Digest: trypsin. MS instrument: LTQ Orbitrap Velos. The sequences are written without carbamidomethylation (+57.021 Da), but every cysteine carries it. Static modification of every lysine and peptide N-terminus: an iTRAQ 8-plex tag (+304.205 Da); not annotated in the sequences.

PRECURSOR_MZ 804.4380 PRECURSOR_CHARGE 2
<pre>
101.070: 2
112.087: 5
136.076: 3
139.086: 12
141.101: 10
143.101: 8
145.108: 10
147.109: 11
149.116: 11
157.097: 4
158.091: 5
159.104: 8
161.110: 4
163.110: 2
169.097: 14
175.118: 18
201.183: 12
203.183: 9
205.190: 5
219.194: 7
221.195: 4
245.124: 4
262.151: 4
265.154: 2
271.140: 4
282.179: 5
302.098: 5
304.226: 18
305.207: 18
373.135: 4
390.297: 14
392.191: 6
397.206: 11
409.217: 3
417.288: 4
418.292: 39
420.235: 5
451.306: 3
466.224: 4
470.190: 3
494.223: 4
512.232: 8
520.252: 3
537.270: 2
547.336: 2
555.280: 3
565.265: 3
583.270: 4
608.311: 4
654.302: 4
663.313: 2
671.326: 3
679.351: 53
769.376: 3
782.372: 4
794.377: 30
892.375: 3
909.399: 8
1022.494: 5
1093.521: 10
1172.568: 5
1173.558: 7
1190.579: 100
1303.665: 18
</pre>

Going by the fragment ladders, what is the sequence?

Precursor m/z = 804.4380, charge = 2+, neutral mass = 1606.861 Da.

Series: y; read from: C-terminus; start: water plus a proton (19.018):
y1 175.118: +156.100 = R
y2 262.151: +87.033 = S
y3 409.217: +147.066 = F
y4 537.270: +128.053 = Q
y5 608.311: +71.041 = A
y6 679.351: +71.040 = A
y7 794.377: +115.026 = D
y8 909.399: +115.022 = D
y9 1022.494: +113.095 = L/I
y10 1093.521: +71.027 = A
y11 1190.579: +97.058 = P
Step from the final y ion to the whole peptide (MH+): 417.29 = L/I with the terminal +304.21

Result: IPAIDDAAQFSR, 1606.862 Da (calculated). Note that the steps do not separate L from I.

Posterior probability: 0.99
Ions assigned: 175.118 y1, 262.151 y2, 409.217 y3, 537.270 y4, 608.311 y5, 679.351 y6, 794.377 y7, 909.399 y8, 1022.494 y9, 1093.521 y10, 1190.579 y11, 418.292 b1, 158.091 y1-NH3, 245.124 y2-NH3, 392.191 y3-NH3, 520.252 y4-NH3, 892.375 y8-NH3, 1172.568 y11-H2O, 1173.558 y11-NH3, 390.297 a1, 141.101 int(PA-CO), 169.097 int(PA), 271.140 int(AAQ), 282.179 int(PAI), 302.098 int(DDA), 373.135 int(DDAA), 397.206 int(PAID), 512.232 int(PAIDD), 583.270 int(PAIDDA), 101.070 Imm-Q, 112.087 Imm-R-NH3